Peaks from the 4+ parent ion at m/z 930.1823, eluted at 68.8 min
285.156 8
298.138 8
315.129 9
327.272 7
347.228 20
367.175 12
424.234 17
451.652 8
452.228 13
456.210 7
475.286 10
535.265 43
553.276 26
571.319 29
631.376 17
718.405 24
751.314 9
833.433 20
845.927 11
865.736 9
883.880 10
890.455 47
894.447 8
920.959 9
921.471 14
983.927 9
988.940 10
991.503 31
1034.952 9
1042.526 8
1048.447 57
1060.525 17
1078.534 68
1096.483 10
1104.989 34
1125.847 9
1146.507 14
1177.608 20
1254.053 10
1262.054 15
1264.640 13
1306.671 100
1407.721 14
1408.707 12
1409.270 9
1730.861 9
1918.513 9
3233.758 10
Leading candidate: DSLTGNTSHGQNTSHSLDNELTSGSVSTGDSGVQSLK
Certainty: fairly high, 90%
Mods: none; Precursor mass error: +0.1 ppm; Bond coverage: 13 of 36; Precursor neutral mass: 3716.700 Da; Order not fixed by the main ion series: D1-N19, T22-G24, G32-V33, S35-K37
Labelled peaks:
- internal GVQ, 285.156
- b3-H2O, 298.138
- y3, 347.228
- b5-H2O, 456.210
- y4, 475.286
- y6, 631.376
- y7, 718.405
- y8, 833.433
- y9, 890.455
- b19++, 983.927
- y10, 991.503
- b20++, 1048.447
- y11-H2O, 1060.525
- y11, 1078.534
- b21-NH3++, 1096.483
- b21++, 1104.989
- b22-H2O++, 1146.507
- y12, 1177.608
- b25-H2O++, 1262.054
- y13, 1264.640

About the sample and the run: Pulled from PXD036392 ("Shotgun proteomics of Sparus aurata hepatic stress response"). organism=Sparus aurata. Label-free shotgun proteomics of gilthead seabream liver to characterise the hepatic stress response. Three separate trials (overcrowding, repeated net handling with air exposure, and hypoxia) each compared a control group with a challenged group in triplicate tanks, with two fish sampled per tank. The sample: material: liver; trial: overcrowding; time: 54 days. Digestion enzyme: trypsin. Spectra from Q Exactive.